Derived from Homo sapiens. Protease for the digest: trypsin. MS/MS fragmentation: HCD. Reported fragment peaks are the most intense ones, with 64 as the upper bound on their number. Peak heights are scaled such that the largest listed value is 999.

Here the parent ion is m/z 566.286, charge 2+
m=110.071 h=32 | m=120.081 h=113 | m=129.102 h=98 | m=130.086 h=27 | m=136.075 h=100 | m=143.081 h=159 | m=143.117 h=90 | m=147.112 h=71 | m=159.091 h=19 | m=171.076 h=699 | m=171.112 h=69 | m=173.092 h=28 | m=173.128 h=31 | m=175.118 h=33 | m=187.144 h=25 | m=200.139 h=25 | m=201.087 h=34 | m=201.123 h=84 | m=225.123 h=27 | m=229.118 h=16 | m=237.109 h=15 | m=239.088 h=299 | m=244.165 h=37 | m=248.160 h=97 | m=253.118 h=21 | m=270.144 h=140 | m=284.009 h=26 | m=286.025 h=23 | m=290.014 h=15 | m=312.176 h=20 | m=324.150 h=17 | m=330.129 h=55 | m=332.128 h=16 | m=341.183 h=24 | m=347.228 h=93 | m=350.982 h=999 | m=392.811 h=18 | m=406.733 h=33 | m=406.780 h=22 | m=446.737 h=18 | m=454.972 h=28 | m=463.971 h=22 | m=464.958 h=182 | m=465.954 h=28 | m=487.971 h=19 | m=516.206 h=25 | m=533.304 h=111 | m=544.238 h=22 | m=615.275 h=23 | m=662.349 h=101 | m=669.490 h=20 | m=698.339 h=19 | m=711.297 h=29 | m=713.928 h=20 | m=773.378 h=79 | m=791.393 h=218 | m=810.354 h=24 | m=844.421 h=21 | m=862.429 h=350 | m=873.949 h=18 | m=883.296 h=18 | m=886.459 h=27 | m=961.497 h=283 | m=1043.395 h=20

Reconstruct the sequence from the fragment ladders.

The precursor has m/z 566.286 and charge 2+, which gives a neutral mass of 1130.557 Da.

y series, C-terminal end first, starting from the mass of water plus a proton (19.018):
y1 147.112: +128.094 = K
y2 248.160: +101.048 = T
y3 347.228: +99.068 = V
y4 533.304: +186.076 = W
y5 662.349: +129.045 = E
y6 791.393: +129.044 = E
y7 862.429: +71.036 = A
y8 961.497: +99.068 = V
Delta (MH+ - last y): 170.07 = Q with the terminal +42.01

b ions read from the N-terminal end; the starting point is a proton (1.007):
b1 171.076: +170.069 = Q with the terminal +42.01
b2 270.144: +99.068 = V
b3 341.183: +71.039 = A

The peptide in the match is [+42.0106]-QVAEEWVTK, at 1130.561 Da by calculation.

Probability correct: 99%
Fragment ions: 129.10 y1-H2O | 130.09 y1-NH3 | 143.08 a1 | 143.12 VA-CO internal | 147.11 y1 | 159.09 immonium W | 171.08 b1 | 171.11 VA internal | 173.09 AE-CO internal | 173.13 VT-CO internal | 201.09 AE internal | 201.12 VT internal | 248.16 y2 | 253.12 b2-NH3 | 270.14 b2 | 330.13 AEE internal | 341.18 b3 | 347.23 y3 | 516.21 AEEW internal | 533.30 y4 | 544.24 EEWV internal | 662.35 y5 | 773.38 y6-H2O | 791.39 y6 | 844.42 y7-H2O | 862.43 y7 | 961.50 y8